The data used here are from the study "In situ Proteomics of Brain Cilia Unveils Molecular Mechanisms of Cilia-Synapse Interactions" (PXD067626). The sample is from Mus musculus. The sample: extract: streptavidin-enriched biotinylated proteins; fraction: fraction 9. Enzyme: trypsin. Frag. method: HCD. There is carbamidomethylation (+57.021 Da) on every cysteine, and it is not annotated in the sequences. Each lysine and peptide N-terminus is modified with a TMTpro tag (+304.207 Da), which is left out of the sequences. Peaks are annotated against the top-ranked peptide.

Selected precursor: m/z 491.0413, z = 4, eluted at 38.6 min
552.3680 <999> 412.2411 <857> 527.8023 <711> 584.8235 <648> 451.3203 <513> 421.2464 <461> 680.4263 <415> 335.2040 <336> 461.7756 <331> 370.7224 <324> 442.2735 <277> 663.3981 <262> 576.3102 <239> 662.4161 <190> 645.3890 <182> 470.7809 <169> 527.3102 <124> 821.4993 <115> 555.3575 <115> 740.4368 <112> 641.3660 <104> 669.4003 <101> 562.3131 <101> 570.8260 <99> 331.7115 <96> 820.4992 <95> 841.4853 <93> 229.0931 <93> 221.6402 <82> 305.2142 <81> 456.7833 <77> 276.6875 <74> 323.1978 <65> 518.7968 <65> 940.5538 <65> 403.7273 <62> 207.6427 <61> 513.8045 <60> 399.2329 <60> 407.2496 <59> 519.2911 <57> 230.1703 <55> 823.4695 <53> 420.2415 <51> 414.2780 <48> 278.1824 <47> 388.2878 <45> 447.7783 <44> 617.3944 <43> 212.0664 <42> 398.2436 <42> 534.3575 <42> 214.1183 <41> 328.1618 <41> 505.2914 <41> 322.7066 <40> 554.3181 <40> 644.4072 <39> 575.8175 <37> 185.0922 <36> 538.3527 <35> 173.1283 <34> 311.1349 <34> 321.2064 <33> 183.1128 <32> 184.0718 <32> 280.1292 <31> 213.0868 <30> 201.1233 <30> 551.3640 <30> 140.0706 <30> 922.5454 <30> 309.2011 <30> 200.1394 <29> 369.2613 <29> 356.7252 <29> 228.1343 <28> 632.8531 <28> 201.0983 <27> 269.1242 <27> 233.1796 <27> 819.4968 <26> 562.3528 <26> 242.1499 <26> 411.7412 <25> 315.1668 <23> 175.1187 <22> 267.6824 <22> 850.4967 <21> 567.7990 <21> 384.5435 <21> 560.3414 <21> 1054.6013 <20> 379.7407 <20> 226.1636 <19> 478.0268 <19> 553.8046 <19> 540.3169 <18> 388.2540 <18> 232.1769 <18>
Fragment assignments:
552.37	y2
412.24	b5-H2O(2+)
527.80	b7(2+)
584.82	b8(2+)
451.32	y1
421.25	b5(2+)
680.43	y3
335.20	b3(2+)
461.78	b6-H2O(2+)
370.72	b4(2+)
442.27	b1
663.40	y3-NH3
576.31	b8-NH3(2+)
662.42	y3-H2O
470.78	b6(2+)
555.36	b2
740.44	b4
641.37	b9(2+)
669.40	b3
331.71	y3-H2O(2+)
841.49	b5
229.09	int NN
221.64	b1(2+)
305.21	cleaved tag
276.69	y2(2+)
518.80	b7-H2O(2+)
940.55	b6
519.29	b7-NH3(2+)
823.47	b5-H2O
414.28	a1
278.18	b2(2+)
534.36	y2-H2O
214.12	int VN
328.16	int VNN
575.82	b8-H2O(2+)
173.13	int TV-CO
183.11	int TV-H2O
201.12	int TV
922.55	b6-H2O
200.14	int LN-CO
228.13	int LN
632.85	b9-NH3(2+)
201.10	int NN-CO
242.15	int LQ
315.17	int TVN
267.68	y2-H2O(2+)
1054.60	b7
226.16	y1(2+)
388.25	y4-H2O(2+)
Suggested sequence: HLNATVNNLQTK
Posterior probability: 99%
PTMs: only the fixed ones
Chemical formula: C73[13C]14H147N21[15N]4O25
Calculated monoisotopic mass: 1960.1351 Da
Error: +0.5 ppm
Bond coverage: 11 of 11
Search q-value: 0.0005
Protein's organism: Mus musculus
Observed mass: 1960.136 Da